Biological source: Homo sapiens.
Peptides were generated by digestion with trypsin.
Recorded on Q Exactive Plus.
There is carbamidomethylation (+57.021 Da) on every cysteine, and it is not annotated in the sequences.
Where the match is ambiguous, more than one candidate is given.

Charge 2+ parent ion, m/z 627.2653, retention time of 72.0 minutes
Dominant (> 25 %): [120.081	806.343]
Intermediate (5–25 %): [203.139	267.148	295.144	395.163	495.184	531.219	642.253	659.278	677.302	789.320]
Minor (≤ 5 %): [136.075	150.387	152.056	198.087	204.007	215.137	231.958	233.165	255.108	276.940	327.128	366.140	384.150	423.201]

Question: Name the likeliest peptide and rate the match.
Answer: FFQGS[Phospho]QEFLA (confidence 99%)

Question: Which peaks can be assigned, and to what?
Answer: 203.14 = y(2), 295.14 = b(2), 423.20 = b(3), 677.30 = b(6)-98, 806.34 = b(7)-98, 267.15 = a(2), 120.08 = F immonium

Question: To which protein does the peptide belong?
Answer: Zinc finger CCCH-type antiviral protein 1 (ZC3HAV1, Q7Z2W4), residues 253 to 262.